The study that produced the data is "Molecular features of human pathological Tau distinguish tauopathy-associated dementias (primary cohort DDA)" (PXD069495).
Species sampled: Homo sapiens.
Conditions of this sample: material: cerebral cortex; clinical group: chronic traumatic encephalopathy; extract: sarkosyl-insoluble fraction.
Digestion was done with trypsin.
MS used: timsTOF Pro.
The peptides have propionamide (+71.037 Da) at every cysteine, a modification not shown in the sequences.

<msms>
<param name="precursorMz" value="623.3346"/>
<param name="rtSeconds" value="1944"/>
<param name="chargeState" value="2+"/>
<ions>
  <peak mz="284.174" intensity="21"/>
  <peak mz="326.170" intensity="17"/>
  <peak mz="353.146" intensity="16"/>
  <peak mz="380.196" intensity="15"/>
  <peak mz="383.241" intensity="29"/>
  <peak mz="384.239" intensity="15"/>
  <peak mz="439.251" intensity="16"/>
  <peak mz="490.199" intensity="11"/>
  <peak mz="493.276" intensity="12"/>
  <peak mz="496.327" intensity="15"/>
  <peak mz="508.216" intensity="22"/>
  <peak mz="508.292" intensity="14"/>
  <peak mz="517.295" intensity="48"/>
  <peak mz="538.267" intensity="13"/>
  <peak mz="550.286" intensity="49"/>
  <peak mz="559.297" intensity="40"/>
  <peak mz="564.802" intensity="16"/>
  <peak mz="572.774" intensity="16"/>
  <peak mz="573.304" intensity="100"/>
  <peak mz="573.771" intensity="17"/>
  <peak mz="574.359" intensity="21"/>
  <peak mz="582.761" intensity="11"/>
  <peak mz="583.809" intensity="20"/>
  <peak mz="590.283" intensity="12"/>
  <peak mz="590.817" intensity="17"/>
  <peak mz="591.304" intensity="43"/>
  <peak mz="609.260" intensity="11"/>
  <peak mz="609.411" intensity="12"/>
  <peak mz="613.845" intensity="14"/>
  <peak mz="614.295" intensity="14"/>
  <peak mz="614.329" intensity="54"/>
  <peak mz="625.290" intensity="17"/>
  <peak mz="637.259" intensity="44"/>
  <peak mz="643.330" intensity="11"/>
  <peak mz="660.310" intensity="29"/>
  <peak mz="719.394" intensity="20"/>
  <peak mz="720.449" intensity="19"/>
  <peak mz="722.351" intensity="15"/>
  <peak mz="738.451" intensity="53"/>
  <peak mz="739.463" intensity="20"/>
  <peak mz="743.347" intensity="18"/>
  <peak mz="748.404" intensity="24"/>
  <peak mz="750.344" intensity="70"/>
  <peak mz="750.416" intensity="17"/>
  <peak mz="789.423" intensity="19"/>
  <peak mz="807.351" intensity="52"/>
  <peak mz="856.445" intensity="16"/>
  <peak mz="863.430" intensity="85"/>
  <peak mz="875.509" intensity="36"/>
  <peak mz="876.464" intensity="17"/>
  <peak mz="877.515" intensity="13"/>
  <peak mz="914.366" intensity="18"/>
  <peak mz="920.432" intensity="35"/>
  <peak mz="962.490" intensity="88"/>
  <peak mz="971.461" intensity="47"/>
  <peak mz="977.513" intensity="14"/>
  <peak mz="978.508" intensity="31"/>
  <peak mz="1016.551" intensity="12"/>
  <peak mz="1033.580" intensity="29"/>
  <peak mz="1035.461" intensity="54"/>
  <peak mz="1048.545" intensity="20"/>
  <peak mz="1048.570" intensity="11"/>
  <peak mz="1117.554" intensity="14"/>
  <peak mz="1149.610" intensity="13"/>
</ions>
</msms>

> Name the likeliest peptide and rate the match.
PDGTHELIVHK (high)

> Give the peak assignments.
- b9, 962.490
- b8, 863.430
- b7, 750.344
- prec-H2O++, 614.329
- y6, 738.451
- b10++, 550.286
- y9++, 517.295
- b6, 637.259
- y7, 875.509
- y3, 383.241
- y9, 1033.580
- b5, 508.216
- y2, 284.174
- y6-H2O, 720.449
- b4-H2O, 353.146
- a7, 722.351
- internal HEL, 380.196
- y4, 496.327
- y9-H2O++, 508.292
- internal HELI, 493.276
- y9-NH3, 1016.551
- y5, 609.411
- a6, 609.260
- b5-H2O, 490.199

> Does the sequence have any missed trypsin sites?
Zero missed sites.